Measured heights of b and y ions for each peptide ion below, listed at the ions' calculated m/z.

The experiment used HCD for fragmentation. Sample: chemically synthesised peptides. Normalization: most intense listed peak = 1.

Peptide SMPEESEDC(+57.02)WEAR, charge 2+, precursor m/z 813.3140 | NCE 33
{175.1190, 0.151}(y_1) {219.0798, 0.081}(b_2) {246.1561, 0.325}(y_2) {316.1326, 0.019}(b_3) {375.1987, 0.131}(y_3) {561.2780, 0.138}(y_4) {661.2498, 0.011}(b_6) {704.2777, 1.000}(y_11++) {721.3086, 0.440}(y_5) {769.7980, 0.015}(y_12++)
{836.3356, 0.346}(y_6) {965.3782, 0.223}(y_7) {1052.4102, 0.719}(y_8) {1181.4528, 0.887}(y_9) {1310.4954, 0.479}(y_10) {1407.5481, 0.488}(y_11)

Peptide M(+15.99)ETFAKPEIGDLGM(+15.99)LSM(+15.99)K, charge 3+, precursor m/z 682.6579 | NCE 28
{147.1128, 0.460}(y_1) {277.0853, 1.000}(b_2) {378.1329, 0.280}(b_3) {532.2601, 0.195}(b_9++) {596.2385, 0.195}(b_5) {618.2843, 0.219}(b_11++) {641.2997, 0.229}(y_5) {698.3212, 0.762}(y_6) {761.3862, 0.356}(y_14++) {811.4052, 0.206}(y_7)
{834.9204, 0.725}(y_15++) {885.4443, 0.913}(y_16++) {950.4288, 0.323}(b_8) {950.4305, 0.323}(b_17++) {983.4536, 0.397}(y_9)

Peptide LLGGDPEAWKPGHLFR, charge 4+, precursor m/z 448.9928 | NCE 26
{175.1190, 0.032}(y_1) {227.1754, 0.155}(b_2) {286.6688, 0.021}(y_4++) {322.1874, 0.027}(y_2) {347.5311, 0.018}(y_8+++) {363.7059, 0.048}(y_6++) {427.7534, 0.046}(y_7++) {446.5753, 1.000}(y_11+++) {484.9176, 0.091}(y_12+++) {503.9247, 0.034}(y_13+++)
{520.7931, 0.082}(y_8++) {522.9319, 0.257}(y_14+++) {556.3116, 0.168}(y_9++) {560.6266, 0.121}(y_15+++) {572.3303, 0.019}(y_4) {620.8329, 0.117}(y_10++) {669.3593, 0.430}(y_11++) {726.4045, 0.125}(y_6) {726.8727, 0.028}(y_12++) {755.3835, 0.064}(y_13++)
{783.8942, 0.156}(y_14++)

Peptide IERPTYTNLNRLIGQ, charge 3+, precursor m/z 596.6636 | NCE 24
{147.0764, 0.177}(y_1) {204.0979, 0.437}(y_2) {243.1339, 0.018}(b_2) {317.1819, 0.052}(y_3) {380.7030, 0.021}(b_6++) {399.2350, 0.025}(b_3) {407.2507, 0.029}(y_7++) {430.2660, 0.016}(y_4) {431.2269, 0.070}(b_7++) {464.2722, 0.018}(y_8++)
{488.2484, 0.117}(b_8++) {514.7960, 0.023}(y_9++) {544.7904, 0.091}(b_9++) {586.3671, 0.044}(y_5) {596.3276, 0.233}(y_10++) {601.8118, 0.008}(b_10++) {679.8624, 0.078}(b_11++) {695.3779, 0.006}(y_12++) {700.4100, 0.279}(y_6) {736.4044, 0.235}(b_12++)
{760.3988, 0.069}(b_6) {773.4285, 0.024}(y_13++) {792.9465, 1.000}(b_13++) {813.4941, 0.139}(y_7) {821.4572, 0.275}(b_14++) {837.9497, 0.026}(y_14++) {861.4465, 0.059}(b_7) {927.5370, 0.070}(y_8) {975.4894, 0.124}(b_8) {1028.5847, 0.014}(y_9)
{1088.5735, 0.009}(b_9)